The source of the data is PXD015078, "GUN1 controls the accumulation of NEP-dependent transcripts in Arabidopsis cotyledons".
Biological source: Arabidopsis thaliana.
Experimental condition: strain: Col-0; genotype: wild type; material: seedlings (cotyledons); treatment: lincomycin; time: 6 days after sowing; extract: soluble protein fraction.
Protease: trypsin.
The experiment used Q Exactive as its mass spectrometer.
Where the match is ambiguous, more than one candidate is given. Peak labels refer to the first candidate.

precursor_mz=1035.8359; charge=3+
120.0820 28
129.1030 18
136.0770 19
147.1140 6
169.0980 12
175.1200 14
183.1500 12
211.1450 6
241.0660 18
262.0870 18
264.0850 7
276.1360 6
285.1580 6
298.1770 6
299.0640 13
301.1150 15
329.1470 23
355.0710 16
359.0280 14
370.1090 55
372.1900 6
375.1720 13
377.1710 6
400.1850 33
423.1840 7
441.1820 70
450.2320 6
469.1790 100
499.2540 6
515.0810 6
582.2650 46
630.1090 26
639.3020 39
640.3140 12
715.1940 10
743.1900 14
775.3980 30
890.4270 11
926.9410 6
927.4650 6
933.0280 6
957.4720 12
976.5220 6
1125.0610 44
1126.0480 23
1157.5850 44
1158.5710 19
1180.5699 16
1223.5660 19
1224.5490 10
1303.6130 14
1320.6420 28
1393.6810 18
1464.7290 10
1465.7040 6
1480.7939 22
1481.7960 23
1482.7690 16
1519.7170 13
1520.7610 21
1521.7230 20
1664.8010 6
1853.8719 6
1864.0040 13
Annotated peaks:
m/z 147.1140: y1 +K
m/z 957.4720: y8
m/z 1393.6810: y12
m/z 1464.7290: y13 +A
m/z 1664.8010: y15 +EA
m/z 926.9410: y17 2+ +GM
m/z 1125.0610: y21 2+
m/z 241.0660: b2 +C(+39.99)P
m/z 370.1090: b3 +E
m/z 469.1790: b4 +V
m/z 582.2650: b5 +L
m/z 129.1030: y1-H2O
m/z 1180.5699: y22-NH3 2+
m/z 441.1820: a4
m/z 298.1770: PSL internal
m/z 329.1470: EAAG internal
m/z 120.0820: immonium F
m/z 136.0770: immonium Y
Sequences that fit:
#1 C(+39.99)PEVLFQPSLVGMEAAGIHETTYNSIMK: low, 40%
Precursor neutral mass: 3104.486 Da